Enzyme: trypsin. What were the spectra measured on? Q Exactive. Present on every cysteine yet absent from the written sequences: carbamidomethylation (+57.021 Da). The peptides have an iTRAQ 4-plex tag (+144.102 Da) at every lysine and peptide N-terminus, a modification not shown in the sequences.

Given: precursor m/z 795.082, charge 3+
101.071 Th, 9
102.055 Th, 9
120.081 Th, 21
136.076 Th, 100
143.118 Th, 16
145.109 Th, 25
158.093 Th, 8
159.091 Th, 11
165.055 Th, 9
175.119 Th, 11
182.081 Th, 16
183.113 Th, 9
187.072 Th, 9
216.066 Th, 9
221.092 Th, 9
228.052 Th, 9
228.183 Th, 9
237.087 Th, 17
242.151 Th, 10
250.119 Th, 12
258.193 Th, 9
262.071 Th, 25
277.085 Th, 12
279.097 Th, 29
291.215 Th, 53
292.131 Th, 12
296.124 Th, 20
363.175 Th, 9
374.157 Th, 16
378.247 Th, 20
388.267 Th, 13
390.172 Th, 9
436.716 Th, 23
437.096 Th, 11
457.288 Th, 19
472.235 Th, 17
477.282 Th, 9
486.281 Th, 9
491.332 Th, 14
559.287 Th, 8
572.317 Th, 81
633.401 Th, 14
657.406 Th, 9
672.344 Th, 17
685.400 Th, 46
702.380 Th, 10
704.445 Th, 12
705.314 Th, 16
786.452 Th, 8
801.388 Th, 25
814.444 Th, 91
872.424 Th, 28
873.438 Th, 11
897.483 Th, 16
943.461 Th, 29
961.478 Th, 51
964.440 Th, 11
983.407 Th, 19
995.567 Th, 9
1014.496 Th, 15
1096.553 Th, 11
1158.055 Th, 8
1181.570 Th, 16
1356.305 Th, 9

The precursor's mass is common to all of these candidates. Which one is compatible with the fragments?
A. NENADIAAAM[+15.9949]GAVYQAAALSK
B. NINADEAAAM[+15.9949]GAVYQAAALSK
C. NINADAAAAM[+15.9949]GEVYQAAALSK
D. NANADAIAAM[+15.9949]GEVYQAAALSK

B, i.e. NINADEAAAM[+15.9949]GAVYQAAALSK. How many b and y ions match? 10 for A, 12 for B, 8 for C and 6 for D.

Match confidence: probable, 90%
Matched peaks: 291.215: y1 | 378.247: y2 | 491.332: y3 | 633.401: y5 | 704.445: y6 | 995.567: y8 | 486.281: b3 | 672.344: b5 | 801.388: b6 | 872.424: b7 | 943.461: b8 | 1014.496: b9 | 101.071: imm(Q) | 102.055: imm(E) | 136.076: imm(Y) | 145.109: whole tag